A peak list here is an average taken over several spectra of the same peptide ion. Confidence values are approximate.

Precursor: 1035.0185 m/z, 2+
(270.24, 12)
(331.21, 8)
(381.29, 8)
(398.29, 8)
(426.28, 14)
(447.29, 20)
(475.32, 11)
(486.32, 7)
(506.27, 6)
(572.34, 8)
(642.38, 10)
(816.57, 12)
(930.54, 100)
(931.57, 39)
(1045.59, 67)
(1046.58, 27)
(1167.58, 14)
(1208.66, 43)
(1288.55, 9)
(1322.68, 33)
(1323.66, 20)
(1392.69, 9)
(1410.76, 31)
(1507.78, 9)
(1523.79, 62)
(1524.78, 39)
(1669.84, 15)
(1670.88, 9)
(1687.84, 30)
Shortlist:
- LAVVYNSNYDGGNLDLVSR, fairly confident
Mods: none | Elemental formula: C90H141N25O31 | Intensity explained: 73% | Protein match: (S)-beta-macrocarpene synthase (TPS11, Q1EG72) | Location: 96-114 | Species: Zea mays | Residues the ladder does not order: L1-Y5, N6-S7, N13-R19
Fragment matches: 816.57 y(7); 930.54 y(9); 1045.59 y(10); 1208.66 y(11); 1322.68 y(12); 1523.79 y(14); 572.34 y(5)-NH3; 1392.69 y(13)-NH3; 1669.84 y(15)-NH3; 642.38 b(6)-H2O; 931.57 y(9)+i; 1046.58 y(10)+i; 1323.66 y(12)+i; 1524.78 y(14)+i; 1670.88 y(15)-NH3+i

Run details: The sample analysed here came from Zea mays. Peptide fragmentation: HCD. Fragments were measured at unit resolution, so match them within 0.5 m/z.